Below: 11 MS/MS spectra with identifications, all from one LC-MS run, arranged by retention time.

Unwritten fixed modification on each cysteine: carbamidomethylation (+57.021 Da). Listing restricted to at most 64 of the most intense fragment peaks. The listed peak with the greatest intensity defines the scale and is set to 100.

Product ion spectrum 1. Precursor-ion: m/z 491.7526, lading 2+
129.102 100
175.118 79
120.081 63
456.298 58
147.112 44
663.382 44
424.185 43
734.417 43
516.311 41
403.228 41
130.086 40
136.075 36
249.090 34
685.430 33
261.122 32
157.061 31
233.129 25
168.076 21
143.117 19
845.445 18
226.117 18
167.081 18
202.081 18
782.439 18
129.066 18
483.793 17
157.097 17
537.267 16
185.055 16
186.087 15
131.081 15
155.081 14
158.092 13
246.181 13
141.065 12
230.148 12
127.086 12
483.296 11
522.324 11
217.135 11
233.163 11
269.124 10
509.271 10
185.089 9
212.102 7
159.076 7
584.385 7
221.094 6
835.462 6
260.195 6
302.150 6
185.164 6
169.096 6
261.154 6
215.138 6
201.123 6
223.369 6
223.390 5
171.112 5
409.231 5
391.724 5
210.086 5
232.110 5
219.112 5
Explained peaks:
120.08 → imm(F)
158.09 → y1-NH3
175.12 → y1
185.09 → b2-CH4SO
221.09 → a2
249.09 → b2
403.23 → y3
409.23 → y7-H2O^2
516.31 → y4
663.38 → y5
734.42 → y6
835.46 → y7
Leading candidate: M[+15.9949]TAFIVER
Confidence: secure
Alternatives: none close
Formula: C43H71N11O13S
Calculated monoisotopic mass: 981.4954 Da

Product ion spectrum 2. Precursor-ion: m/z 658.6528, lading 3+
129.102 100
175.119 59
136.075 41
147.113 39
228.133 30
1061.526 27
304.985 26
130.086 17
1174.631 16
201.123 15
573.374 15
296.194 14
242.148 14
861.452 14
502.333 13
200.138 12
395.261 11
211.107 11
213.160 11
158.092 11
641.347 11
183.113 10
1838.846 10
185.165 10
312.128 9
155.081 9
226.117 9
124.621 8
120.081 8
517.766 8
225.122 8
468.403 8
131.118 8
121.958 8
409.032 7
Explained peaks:
158.09 → y1-NH3
175.12 → y1
200.14 → a2
211.11 → b2-NH3
228.13 → b2
312.13 → int SSH
502.33 → y4
573.37 → y5
861.45 → y7
1061.53 → y9
1174.63 → y10
Leading candidate: LNCTSSHLAECQATLLR
Confidence: probable
Alternatives: none close
Formula: C80H136N26O28S2
Calculated monoisotopic mass: 1972.9459 Da

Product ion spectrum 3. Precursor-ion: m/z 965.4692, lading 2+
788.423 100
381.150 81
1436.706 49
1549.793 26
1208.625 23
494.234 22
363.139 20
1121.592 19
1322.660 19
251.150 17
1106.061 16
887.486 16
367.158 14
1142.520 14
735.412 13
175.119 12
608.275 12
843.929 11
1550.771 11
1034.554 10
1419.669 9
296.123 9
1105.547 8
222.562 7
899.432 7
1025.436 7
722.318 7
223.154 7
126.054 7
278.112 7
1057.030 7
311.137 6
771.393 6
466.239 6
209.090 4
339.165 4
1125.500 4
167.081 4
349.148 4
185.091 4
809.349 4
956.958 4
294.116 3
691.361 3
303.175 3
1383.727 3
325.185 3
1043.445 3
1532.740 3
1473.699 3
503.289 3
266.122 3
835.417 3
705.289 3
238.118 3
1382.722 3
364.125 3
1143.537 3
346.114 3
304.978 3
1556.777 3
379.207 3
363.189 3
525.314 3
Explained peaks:
167.08 → int PS-H2O
175.12 → y1
185.09 → int PS
223.15 → int HL-CO
251.15 → int HL
266.12 → int QH
303.18 → y2
363.14 → b3-H2O
364.13 → b3-NH3
379.21 → int QHL
381.15 → b3
466.24 → a4
494.23 → b4
503.29 → y4
608.28 → b5
691.36 → y6
705.29 → b6-NH3
722.32 → b6
771.39 → y7-NH3
788.42 → y7
809.35 → b7
835.42 → y15-NH3^2
843.93 → y15^2
887.49 → y8
899.43 → y16-NH3^2
956.96 → precursor-NH3^2
1025.44 → b9-H2O
1034.55 → y9
1043.45 → b9
1121.59 → y10
1125.50 → b10-NH3
1142.52 → b10
1208.63 → y11
1322.66 → y12
1419.67 → y13-NH3
1436.71 → y13
1549.79 → y14
Leading candidate: DQHLNNSSFVPSTSLQR
Confidence: secure
Alternatives: none close
Formula: C81H128N26O29
Calculated monoisotopic mass: 1928.9341 Da

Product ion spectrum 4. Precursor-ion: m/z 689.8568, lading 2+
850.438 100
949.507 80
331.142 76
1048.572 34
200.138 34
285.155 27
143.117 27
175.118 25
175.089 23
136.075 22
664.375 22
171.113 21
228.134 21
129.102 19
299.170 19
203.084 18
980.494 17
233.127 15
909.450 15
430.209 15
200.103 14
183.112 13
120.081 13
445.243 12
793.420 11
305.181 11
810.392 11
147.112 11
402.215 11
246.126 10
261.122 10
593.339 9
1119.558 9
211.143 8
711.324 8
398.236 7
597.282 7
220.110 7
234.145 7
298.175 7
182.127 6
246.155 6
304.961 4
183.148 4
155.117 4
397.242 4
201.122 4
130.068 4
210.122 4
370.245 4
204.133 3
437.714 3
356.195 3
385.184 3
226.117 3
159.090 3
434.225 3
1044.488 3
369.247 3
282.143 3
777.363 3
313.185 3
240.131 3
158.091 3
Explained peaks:
120.08 → imm(F)
158.09 → y1-NH3
175.09 → a2
175.12 → y1
200.10 → int AQ
200.14 → int QV-CO
203.08 → b2
228.13 → int QV
246.16 → y2
299.17 → int AQV
331.14 → b3
398.24 → int AQVV
402.22 → a4
430.21 → b4
593.34 → y5
664.38 → y6
793.42 → y7
850.44 → y8
949.51 → y9
1048.57 → y10
Leading candidate: MAQVVGEASFIAR
Confidence: secure
Alternatives: none close
Formula: C60H99N17O18S
Calculated monoisotopic mass: 1377.7075 Da

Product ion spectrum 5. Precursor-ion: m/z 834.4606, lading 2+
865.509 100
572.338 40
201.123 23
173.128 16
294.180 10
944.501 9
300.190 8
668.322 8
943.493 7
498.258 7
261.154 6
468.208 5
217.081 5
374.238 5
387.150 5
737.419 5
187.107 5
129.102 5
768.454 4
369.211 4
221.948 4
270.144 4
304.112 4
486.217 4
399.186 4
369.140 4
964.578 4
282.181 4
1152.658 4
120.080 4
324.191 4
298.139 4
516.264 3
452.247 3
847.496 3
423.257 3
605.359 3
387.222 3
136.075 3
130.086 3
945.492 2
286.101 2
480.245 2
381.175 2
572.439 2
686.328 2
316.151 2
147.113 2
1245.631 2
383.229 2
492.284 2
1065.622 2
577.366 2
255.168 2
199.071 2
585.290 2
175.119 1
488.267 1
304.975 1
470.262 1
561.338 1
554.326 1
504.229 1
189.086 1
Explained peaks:
129.10 → y1-H2O
130.09 → y1-NH3
147.11 → y1
173.13 → a2
187.11 → y2-NH3
189.09 → int ST
199.07 → int SE-H2O
201.12 → b2
217.08 → int SE
261.15 → y3
282.18 → b3-H2O
286.10 → int SES-H2O
294.18 → int VPP
298.14 → int VSE-H2O
300.19 → b3
304.11 → int SES
316.15 → int VSE
369.21 → b4-H2O
374.24 → y4
387.22 → b4
488.27 → a5
498.26 → b5-H2O
516.26 → b5
554.33 → y6-H2O
572.34 → y6
585.29 → b6-H2O
605.36 → int PPVPTL
686.33 → b7-H2O
768.45 → y8
847.50 → y9-H2O
865.51 → y9
964.58 → y10
1065.62 → y11
1152.66 → y12
Leading candidate: SLVSESTVPPVPTLGGK
Confidence: secure
Alternatives: none close
Formula: C74H126N18O25
Calculated monoisotopic mass: 1666.9142 Da

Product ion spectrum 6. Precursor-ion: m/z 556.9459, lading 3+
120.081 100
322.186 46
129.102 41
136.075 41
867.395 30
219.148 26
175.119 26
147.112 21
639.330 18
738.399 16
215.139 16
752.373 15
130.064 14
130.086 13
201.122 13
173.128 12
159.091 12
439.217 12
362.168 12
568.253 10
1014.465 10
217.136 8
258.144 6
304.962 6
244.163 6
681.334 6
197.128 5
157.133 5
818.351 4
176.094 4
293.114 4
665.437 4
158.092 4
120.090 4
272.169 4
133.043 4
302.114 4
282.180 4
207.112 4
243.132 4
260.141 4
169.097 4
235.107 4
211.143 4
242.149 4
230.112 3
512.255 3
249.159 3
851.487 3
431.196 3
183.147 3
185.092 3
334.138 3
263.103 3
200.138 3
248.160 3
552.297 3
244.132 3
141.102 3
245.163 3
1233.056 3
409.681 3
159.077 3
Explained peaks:
129.10 → y1-H2O
130.09 → y1-NH3
136.08 → imm(Y)
147.11 → y1
159.09 → imm(W)
258.14 → y2-H2O
260.14 → b2
409.68 → b6^2
439.22 → y3
552.30 → y4
639.33 → y5
738.40 → y6
818.35 → b6
851.49 → y7
Leading candidate: MKDWQEIVSLYEK
Confidence: secure
Alternatives: none close
Formula: C76H117N17O23S
Calculated monoisotopic mass: 1667.8229 Da

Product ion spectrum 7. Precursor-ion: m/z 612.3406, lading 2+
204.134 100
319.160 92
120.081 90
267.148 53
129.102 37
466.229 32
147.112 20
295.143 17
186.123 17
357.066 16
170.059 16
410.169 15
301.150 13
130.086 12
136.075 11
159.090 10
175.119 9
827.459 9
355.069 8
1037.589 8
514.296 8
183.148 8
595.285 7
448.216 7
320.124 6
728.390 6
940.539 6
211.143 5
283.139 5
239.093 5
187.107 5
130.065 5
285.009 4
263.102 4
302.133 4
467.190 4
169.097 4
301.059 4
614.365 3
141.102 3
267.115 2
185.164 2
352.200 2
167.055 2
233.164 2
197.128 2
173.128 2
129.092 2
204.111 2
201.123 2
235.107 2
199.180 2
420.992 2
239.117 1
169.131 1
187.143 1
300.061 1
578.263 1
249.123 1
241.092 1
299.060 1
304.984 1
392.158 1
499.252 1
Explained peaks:
159.09 → imm(W)
175.12 → y1
514.30 → y4
728.39 → y6
827.46 → y7
940.54 → y8
1037.59 → y9
Leading candidate: WPLVDVPLER
Confidence: probable
Alternatives: none close
Formula: C58H90N14O15
Calculated monoisotopic mass: 1222.6710 Da

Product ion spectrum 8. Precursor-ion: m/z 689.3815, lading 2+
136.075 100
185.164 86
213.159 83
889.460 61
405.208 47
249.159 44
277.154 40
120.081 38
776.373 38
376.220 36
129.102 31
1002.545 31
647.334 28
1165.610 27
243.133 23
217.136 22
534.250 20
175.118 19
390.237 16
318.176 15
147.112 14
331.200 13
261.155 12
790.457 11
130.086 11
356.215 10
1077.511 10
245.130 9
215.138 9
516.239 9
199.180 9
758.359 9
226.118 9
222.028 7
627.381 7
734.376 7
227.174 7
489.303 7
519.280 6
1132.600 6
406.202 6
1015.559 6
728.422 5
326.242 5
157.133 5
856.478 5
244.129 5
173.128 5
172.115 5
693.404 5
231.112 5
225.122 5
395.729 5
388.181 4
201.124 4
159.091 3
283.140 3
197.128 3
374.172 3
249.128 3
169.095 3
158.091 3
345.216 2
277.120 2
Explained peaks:
129.10 → y1-H2O
130.09 → y1-NH3
136.08 → imm(Y)
147.11 → y1
185.16 → a2
199.18 → int LL-CO
213.16 → b2
215.14 → int LE-CO
225.12 → int LE-H2O
227.17 → int LL
243.13 → int LE
244.13 → y2-NH3
249.16 → int LY-CO
261.16 → y2
277.15 → int LY
318.18 → y3
356.22 → int LLE
376.22 → b3
388.18 → y4-NH3
390.24 → int LYL
405.21 → y4
489.30 → b4
516.24 → y5-H2O
519.28 → int YLLE
534.25 → y5
647.33 → y6
758.36 → y7-H2O
776.37 → y7
889.46 → y8
1002.55 → y9
1165.61 → y10
Leading candidate: VLYLLELESGNK
Confidence: secure
Alternatives: none close
Formula: C63H104N14O20
Calculated monoisotopic mass: 1376.7551 Da

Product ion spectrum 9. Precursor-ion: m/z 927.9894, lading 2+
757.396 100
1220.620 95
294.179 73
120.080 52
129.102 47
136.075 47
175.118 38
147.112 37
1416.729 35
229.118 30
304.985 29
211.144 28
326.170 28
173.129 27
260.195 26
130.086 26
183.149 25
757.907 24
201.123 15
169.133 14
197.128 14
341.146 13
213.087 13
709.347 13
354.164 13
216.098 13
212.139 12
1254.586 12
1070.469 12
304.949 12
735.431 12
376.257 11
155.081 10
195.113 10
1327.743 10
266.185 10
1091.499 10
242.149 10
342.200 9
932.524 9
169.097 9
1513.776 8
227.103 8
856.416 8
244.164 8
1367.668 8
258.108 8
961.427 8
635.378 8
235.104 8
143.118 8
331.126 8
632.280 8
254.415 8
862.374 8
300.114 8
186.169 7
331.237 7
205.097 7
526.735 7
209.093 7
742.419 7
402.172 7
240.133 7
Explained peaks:
120.08 → imm(F)
129.10 → y1-H2O
130.09 → y1-NH3
147.11 → y1
201.12 → a2
229.12 → b2
242.15 → int GLA
260.20 → y2
294.18 → int PPV
326.17 → int DLP
331.24 → y3
342.20 → b3
635.38 → b6
735.43 → y7
757.40 → y15^2
1220.62 → y12
1416.73 → y14
1513.78 → y15
Leading candidate: LDLPPVPDSADFSGLAIK
Confidence: probable
Alternatives: none close
Formula: C85H135N19O27
Calculated monoisotopic mass: 1853.9775 Da

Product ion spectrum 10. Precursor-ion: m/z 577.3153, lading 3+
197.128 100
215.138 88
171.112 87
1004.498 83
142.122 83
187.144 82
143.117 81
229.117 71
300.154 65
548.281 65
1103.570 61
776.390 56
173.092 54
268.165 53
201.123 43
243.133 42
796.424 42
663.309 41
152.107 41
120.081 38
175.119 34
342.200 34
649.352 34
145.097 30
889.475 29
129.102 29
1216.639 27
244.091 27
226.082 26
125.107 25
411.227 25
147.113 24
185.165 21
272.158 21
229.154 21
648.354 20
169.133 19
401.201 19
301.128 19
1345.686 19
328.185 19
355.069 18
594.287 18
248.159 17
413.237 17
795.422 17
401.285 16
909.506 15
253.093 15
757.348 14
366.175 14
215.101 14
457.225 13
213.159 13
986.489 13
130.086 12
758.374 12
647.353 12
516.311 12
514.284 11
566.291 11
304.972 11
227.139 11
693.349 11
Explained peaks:
129.10 → y1-H2O
130.09 → y1-NH3
147.11 → y1
187.14 → a2
197.13 → b2-H2O
215.14 → b2
248.16 → y2
268.17 → b3-H2O
272.16 → int TAV
300.15 → int AVE
328.19 → int LVD
342.20 → int VEL
366.18 → int LDH
401.20 → int TAVE
411.23 → y3
413.24 → int AVEL
457.23 → int ELVD
514.28 → b5
548.28 → y4
663.31 → y5
758.37 → y6-H2O
776.39 → y6
889.48 → y7
986.49 → y8-H2O
1004.50 → y8
1103.57 → y9
1345.69 → y11
Leading candidate: LTAVELVDILDHYTK
Confidence: secure
Alternatives: none close
Formula: C79H128N18O25
Calculated monoisotopic mass: 1728.9298 Da

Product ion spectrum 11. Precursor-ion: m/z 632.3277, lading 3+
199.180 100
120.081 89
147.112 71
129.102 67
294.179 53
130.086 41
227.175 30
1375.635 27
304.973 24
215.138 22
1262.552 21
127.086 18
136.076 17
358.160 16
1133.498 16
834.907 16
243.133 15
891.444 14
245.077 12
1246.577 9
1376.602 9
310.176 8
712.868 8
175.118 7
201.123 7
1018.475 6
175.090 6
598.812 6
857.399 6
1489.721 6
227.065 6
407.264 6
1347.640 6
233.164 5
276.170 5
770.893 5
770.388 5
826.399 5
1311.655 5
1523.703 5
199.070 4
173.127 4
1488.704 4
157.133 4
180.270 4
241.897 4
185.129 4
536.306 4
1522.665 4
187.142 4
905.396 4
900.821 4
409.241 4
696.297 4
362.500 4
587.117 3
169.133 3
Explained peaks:
120.08 → imm(F)
129.10 → y1-H2O
130.09 → y1-NH3
147.11 → y1
199.18 → a2
215.14 → int LE-CO
227.07 → int ED-H2O
227.18 → b2
243.13 → int LE
245.08 → int ED
276.17 → y2-H2O
294.18 → y2
358.16 → int LED
407.26 → y3
536.31 → y4
598.81 → y9^2
712.87 → y11^2
770.39 → y12^2
770.89 → y12^2 M+1
826.40 → y13-NH3^2
834.91 → y13^2
891.44 → y14^2
1311.66 → y10
1488.70 → b12
Leading candidate: ILEDLDLDRFEELFK
Confidence: secure
Alternatives: none close
Formula: C87H135N19O28
Calculated monoisotopic mass: 1893.9724 Da

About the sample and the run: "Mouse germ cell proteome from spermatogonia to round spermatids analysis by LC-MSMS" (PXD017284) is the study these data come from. Sample from Mus musculus. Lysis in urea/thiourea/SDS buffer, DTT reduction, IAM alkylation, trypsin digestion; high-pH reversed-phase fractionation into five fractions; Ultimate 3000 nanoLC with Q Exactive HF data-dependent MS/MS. For digestion, trypsin was used. Acquisition details: instrument Q Exactive HF, fragmentation HCD.